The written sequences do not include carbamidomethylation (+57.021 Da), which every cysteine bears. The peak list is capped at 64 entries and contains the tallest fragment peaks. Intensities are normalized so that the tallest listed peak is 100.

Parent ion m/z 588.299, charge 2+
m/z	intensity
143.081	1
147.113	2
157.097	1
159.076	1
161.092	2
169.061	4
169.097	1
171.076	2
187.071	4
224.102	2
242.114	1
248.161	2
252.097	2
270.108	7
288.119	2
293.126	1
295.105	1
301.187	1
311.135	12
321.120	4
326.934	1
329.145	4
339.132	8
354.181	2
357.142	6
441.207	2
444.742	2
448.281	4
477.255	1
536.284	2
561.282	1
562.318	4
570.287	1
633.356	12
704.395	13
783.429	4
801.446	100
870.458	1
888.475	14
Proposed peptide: EGTSPAANSLTK (0.99)
Modified residues: none
Elemental formula: C48H82N14O20
Explained intensity: 76%
Protein match: Echinoderm microtubule-associated protein-like 2 isoform X1 (LOC113495774, A0A7E5VQQ3)
Species: Trichoplusia ni
Neutral mass: 1174.583 Da
Stretches of unproven order: E1-G2, N8-L10
Peak annotations:
ion	m/z
y8	801.446
y9	888.475
y7	704.395
y6	633.356
b3-H2O	270.108
b4-H2O	357.142
y5	562.318
b2-H2O	169.061
b2	187.071
y8-H2O	783.429
y2	248.161
internal PAANS	441.207
b3	288.119
y1	147.113
y9 2+	444.742
internal PA	169.097
internal AA	143.081
a2	159.076

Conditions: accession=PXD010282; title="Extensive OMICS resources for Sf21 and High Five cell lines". The study's record names Spodoptera frugiperda and Trichoplusia ni. Sample details: strain: High Five; material: cells; extract: tryptic peptides, high pH reversed-phase prefractionated; method: MaxQuant Andromeda peak list, HCD FTMS. The digesting enzyme was trypsin. Charge deconvolution was applied to those fragments whose charge was readable.